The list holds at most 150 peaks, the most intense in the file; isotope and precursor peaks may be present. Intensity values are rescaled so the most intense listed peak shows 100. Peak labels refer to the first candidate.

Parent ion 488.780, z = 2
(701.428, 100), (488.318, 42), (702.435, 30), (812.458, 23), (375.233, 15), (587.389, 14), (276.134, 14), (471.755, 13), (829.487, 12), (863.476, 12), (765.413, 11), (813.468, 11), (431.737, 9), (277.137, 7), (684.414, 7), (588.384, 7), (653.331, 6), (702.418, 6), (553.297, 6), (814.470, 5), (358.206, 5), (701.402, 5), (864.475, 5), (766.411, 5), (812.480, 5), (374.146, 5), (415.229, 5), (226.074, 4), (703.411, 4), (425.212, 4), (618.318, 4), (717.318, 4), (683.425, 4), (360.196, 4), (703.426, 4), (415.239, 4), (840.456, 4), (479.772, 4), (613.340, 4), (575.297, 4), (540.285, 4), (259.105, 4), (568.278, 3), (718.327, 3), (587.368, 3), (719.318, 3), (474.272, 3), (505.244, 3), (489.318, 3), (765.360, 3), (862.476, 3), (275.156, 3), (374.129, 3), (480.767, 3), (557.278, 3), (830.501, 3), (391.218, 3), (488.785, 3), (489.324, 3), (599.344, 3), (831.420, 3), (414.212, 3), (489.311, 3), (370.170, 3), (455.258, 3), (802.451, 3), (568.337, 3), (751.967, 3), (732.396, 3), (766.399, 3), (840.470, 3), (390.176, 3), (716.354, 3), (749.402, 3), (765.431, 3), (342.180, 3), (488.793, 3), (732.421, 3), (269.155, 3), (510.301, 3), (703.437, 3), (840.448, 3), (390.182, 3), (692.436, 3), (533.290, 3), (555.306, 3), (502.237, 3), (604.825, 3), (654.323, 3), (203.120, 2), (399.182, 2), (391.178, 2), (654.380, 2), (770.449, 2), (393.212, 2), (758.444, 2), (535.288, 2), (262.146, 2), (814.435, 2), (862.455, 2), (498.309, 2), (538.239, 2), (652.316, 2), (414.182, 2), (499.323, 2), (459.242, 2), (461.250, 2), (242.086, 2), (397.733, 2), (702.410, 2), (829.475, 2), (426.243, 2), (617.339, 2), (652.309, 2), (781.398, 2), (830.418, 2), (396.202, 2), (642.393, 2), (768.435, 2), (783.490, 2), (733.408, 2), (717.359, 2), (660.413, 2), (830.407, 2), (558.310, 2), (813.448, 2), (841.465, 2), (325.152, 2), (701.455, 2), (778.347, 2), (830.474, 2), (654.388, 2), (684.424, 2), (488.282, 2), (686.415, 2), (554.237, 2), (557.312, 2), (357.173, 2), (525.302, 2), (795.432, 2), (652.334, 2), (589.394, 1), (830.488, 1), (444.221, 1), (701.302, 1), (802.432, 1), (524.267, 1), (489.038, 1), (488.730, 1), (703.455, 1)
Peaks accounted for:
y3	375.233
y5	587.389
y6	701.428
y7	829.487
b2	276.134
b3	390.176
b7	802.451
y3-NH3	358.206
y6-H2O	683.425
y7-NH3	812.458
b2-NH3	259.105
p-H2O^2+	479.772
p^2+	488.785
internal QNVI	455.258
y6-H2O isotope	684.424
y7-NH3 isotope	813.468
y7-NH3 2nd isotope	814.470
What it could be: {"FQNVIISR": 0.99}
Mods: none; Elemental formula: C44H73N13O12; Monoisotopic mass: 975.5502 Da; Intensity explained: 32%; Source protein: Elongation factor 2 (NEF87_004973, A0ABY6HYS0); Protein positions: 545-552; Precursor neutral mass: 975.545 Da

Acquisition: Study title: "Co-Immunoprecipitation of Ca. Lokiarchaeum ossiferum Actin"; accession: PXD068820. The sample is from Candidatus Lokiarchaeum ossiferum. Digestion: trypsin. Data were collected on timsTOF HT.